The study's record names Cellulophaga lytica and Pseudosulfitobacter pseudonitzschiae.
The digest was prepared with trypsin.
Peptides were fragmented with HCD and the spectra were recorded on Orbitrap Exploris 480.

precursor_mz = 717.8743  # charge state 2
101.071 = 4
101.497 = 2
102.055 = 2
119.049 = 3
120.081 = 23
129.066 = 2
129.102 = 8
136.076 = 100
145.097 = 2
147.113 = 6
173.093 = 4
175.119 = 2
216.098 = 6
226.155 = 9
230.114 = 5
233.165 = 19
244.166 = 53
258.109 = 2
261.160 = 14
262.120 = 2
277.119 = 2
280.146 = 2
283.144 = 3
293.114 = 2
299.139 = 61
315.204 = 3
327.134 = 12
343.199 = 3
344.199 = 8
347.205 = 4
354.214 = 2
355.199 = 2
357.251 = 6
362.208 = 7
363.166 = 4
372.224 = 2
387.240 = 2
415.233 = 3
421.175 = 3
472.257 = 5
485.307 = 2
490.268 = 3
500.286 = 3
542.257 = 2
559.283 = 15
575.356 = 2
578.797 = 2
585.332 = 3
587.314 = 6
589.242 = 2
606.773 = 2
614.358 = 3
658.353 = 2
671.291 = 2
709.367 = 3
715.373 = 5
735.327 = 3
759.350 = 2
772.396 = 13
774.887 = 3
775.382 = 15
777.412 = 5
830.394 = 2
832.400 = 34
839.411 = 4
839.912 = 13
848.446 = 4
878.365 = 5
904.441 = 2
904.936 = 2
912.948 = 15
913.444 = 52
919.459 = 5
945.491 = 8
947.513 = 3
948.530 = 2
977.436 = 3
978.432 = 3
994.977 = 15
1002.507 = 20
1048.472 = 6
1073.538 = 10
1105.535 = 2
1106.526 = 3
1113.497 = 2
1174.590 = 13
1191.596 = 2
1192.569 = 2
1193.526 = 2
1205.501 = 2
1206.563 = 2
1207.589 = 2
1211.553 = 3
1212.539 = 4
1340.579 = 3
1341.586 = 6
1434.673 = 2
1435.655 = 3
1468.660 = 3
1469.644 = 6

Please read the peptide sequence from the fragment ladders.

Precursor at m/z 717.8743 and 2+, hence neutral mass 1433.734 Da.

Start at 19.018 (water plus a proton) and follow the y series from the C-terminus:
y1 147.113: +128.095 = K
y2 244.166: +97.053 = P
y3 372.224: +128.058 = Q
y? 500.286: +128.062 = a gap, perhaps Q, or A + G
y? 587.314: +87.028 = S
y? 775.382: +188.068 = a gap, perhaps G + M, or S + T
y? 832.400: +57.018 = G
y? 945.491: +113.091 = L/I
y? 1002.507: +57.016 = G
y? 1073.538: +71.031 = A
y? 1174.590: +101.052 = T
Final y -> MH+: 260.15 = a gap, perhaps F + L/I

b series read N-terminus first; origin at a proton (1.007):
b2 261.160: +260.153 = a gap, perhaps F + L/I
b3 362.208: +101.048 = T
b? 490.268: +128.060 = a gap, perhaps Q, or A + G
b? 848.446: +358.178 = a gap that this step does not resolve
b? 1191.596: +343.150 = a gap that this step does not resolve
Last b ion to MH+ minus water: 225.13 = a gap, perhaps K + P

What the steps support is <260.153>TAGLG<188.068>S<128.062>QPK; they leave the rest open. L = Leu or Ile.

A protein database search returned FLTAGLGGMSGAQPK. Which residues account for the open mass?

The gap of 260.153 is FL, calculated 260.152.
The gap of 188.068 is GM, calculated 188.062.
The gap of 128.062 is GA, calculated 128.059.
Peptide mass: 1433.734 Da (calculated).

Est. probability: 0.99
Peak annotations:
147.113,y1 +K
244.166,y2 +P
372.224,y3 +Q
500.286,y5 +GA
587.314,y6 +S
775.382,y8 +GM
832.400,y9 +G
945.491,y10 +L
1002.507,y11 +G
1073.538,y12 +A
1174.590,y13 +T
261.160,b2 +FL
362.208,b3 +T
490.268,b5 +AG
848.446,b9
1191.596,b13
129.102,y1-H2O
226.155,y2-H2O
354.214,y3-H2O
355.199,y3-NH3
578.797,y13-H2O^2
344.199,b3-H2O
415.233,b4-H2O
472.257,b5-H2O
585.332,b6-H2O
233.165,a2
709.367,prec-NH3^2
216.098,internal SGA
230.114,internal TAG
343.199,internal LTAG
101.071,immonium Q
120.081,immonium F